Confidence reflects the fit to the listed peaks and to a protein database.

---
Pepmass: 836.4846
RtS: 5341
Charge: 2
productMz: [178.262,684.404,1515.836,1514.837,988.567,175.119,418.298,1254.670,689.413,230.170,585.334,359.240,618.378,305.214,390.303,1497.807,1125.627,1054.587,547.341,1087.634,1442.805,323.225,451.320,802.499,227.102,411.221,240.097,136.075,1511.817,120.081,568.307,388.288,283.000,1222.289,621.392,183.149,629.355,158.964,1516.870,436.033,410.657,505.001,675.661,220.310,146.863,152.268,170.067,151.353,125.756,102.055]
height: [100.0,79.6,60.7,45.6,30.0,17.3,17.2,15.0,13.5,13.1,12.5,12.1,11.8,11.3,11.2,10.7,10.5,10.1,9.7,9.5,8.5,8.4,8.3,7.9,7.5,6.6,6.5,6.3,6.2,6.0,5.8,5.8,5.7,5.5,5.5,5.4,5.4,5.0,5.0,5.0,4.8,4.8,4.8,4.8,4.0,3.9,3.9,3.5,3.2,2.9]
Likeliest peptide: [+304.2071]-LEAALADVPELAR (very strong)
Modified residues: a TMTpro tag on the N-terminus | Elemental formula: C68[13C]7H127N17[15N]2O23 | Precursor mass error: +1.1 ppm | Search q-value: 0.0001 | Observed mass: 1670.955 Da
Assigned peaks: y1 = 175.119, y3 = 359.240, y5 = 585.334, y6 = 684.404, y10 = 1054.587, y11 = 1125.627, y12 = 1254.670, b1 = 418.298, b2 = 547.341, b3 = 618.378, b4 = 689.413, b5 = 802.499, b7 = 988.567, b8 = 1087.634, y5-NH3 = 568.307, a1 = 390.303, internal-PE = 227.102, internal-PELA = 411.221, immonium E = 102.055, whole tag = 305.214

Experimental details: The sample comes from Mus musculus. Sample details: material: heart. Digestion: trypsin. The measurements used Orbitrap Fusion Lumos as the mass spectrometer and HCD for fragmentation.